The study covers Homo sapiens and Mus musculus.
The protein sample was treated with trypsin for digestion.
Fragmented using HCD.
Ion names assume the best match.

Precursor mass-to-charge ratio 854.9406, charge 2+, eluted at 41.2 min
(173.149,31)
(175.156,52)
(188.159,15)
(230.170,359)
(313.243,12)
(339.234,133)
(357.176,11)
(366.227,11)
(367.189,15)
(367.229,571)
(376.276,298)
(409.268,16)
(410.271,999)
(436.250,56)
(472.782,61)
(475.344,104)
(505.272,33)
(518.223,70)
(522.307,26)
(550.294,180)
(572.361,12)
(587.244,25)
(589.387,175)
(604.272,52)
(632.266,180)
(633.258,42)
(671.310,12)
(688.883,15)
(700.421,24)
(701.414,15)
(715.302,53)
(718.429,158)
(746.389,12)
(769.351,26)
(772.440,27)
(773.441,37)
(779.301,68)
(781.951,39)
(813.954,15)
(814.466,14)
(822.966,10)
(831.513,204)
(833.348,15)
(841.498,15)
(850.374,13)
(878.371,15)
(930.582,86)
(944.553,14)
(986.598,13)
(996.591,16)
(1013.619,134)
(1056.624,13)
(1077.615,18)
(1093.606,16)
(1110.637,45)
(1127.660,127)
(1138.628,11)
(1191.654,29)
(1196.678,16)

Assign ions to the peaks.
y1+ +K[+229.1629] = 376.28 | y2+ +V = 475.34 | y3+ +N = 589.39 | y4+ +E = 718.43 | y5+ +L = 831.51 | y6+ +V = 930.58 | y7+ +M[+15.9949] = 1077.62 | y8+ +N = 1191.65 | b1+ +[+229.1629]-H = 367.23 | b2+ +C[+47.9847] = 518.22 | b3+ +N = 632.27 | b4+ +M[+15.9949] = 779.30 | b5+ +V = 878.37 | y3-NH3+ = 572.36 | y4-H2O+ = 700.42 | y7-CH4SO+ = 1013.62 | y8-CH4SO+ = 1127.66 | b4-CH4SO+ = 715.30 | a1+ = 339.23 | a3+ = 604.27 | a5+ = 850.37 | int LEN = 357.18 | whole tag = 230.17

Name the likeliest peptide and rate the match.
[+229.1629]-HC[+47.9847]NM[+15.9949]VLENVK[+229.1629]
Assignment confidence: probable, 90%

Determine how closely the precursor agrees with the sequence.
The theoretical m/z is 854.9418, which gives an error of -1.4 ppm.

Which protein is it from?
Small nuclear ribonucleoprotein Sm D2 (SNRPD2, P62316, Homo sapiens), residues 62 to 71.

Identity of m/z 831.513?
m/z 831.513, ion y5+, the last 5 residues (LENVK), charge 1+.